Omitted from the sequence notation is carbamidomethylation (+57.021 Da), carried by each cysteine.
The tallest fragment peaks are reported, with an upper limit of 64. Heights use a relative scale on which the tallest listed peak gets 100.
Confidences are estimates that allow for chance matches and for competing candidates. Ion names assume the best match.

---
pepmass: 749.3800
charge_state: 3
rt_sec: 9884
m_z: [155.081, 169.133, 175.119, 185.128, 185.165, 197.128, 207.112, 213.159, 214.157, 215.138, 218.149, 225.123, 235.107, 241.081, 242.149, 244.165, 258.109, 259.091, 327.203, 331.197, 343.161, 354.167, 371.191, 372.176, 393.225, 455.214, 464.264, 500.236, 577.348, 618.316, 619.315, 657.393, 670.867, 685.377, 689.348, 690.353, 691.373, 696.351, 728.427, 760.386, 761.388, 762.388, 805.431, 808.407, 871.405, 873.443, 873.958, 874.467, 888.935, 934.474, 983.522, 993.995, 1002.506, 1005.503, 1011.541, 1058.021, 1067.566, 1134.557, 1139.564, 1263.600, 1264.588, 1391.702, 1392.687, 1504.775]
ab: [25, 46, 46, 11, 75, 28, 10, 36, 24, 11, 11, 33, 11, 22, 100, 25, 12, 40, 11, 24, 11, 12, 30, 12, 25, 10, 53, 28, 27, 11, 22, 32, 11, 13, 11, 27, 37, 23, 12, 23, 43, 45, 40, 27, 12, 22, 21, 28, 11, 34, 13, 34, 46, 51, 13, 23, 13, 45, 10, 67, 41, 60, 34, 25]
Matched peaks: 175.119 -> y1 +R | 393.225 -> y3 +AF | 464.264 -> y4 +A | 577.348 -> y5 +L | 805.431 -> y7 +NN | 934.474 -> y8 +E | 1005.503 -> y9 +A | 1134.557 -> y10 +E | 1263.600 -> y11 +E | 1391.702 -> y12 +K | 696.351 -> y12^2 | 1504.775 -> y13 +L | 873.958 -> y15^2 +IQ(+0.98) | 242.149 -> b2 +LQ | 371.191 -> b3 +E | 500.236 -> b4 +E | 808.407 -> y14-H2O^2 | 993.995 -> y17-H2O^2 | 1058.021 -> y18-H2O^2 | 225.123 -> b2-NH3 | 354.167 -> b3-NH3 | 214.157 -> a2 | 185.128 -> internal-LA | 241.081 -> internal-EE-H2O | 258.109 -> internal-QE | 259.091 -> internal-EE | 372.176 -> internal-EEI
Peptide candidates:
* LQEEIQ(+0.98)LKEEAENNLAAFR: 75%
* LQEEIQLKEEAENNLAAFR at M+1: 25%
Precursor neutral mass: 2245.118 Da

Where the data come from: Biological source: Homo sapiens. Recorded for this sample: material: saphenous vein tissue; clinical group: normal saphenous vein; extract: 4 M guanidine hydrochloride extract. Cleavage enzyme: trypsin. Fragmented by HCD.